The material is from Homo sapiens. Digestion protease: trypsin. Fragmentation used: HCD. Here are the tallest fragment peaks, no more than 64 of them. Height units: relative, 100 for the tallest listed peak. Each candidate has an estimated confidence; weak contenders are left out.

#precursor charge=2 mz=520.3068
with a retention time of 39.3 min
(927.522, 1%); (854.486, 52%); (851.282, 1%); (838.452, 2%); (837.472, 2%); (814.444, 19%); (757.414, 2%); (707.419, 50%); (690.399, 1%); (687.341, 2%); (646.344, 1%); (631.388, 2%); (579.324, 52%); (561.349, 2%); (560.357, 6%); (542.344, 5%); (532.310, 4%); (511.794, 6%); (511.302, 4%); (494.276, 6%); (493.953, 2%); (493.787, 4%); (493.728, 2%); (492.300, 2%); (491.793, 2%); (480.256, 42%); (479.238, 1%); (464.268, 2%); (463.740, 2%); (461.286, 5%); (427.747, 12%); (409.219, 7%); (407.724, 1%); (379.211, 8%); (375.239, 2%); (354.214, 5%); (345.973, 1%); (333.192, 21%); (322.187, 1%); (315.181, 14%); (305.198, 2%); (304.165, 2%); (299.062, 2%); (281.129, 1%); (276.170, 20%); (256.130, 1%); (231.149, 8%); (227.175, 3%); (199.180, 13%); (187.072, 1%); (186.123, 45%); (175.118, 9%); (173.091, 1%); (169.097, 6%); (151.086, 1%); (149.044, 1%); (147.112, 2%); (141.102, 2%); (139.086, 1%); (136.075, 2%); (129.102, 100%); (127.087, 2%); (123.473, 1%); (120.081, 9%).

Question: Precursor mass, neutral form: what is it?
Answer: 1038.599 Da, which is the difference m/z − 1.00728 multiplied by 2.

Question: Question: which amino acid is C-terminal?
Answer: Arginine (R)

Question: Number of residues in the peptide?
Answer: It has 9 residues.

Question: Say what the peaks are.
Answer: 175.118 -> y1; 322.187 -> y2; 409.219 -> y3; 480.256 -> y4; 579.324 -> y5; 707.419 -> y6; 354.214 -> y6 2+; 854.486 -> y7; 427.747 -> y7 2+; 491.793 -> y8 2+; 186.123 -> b2; 333.192 -> b3; 461.286 -> b4; 231.149 -> b4 2+; 560.357 -> b5; 631.388 -> b6; 169.097 -> b2-NH3; 315.181 -> b3-H2O; 542.344 -> b5-H2O; 305.198 -> a3; 511.302 -> parent-H2O 2+; 511.794 -> parent-NH3 2+; 276.170 -> internal-KF; 375.239 -> internal-FKV; 120.081 -> F immonium; 492.300 -> y8 2+ M+1

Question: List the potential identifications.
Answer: GKFKVASFR (very high, 99%)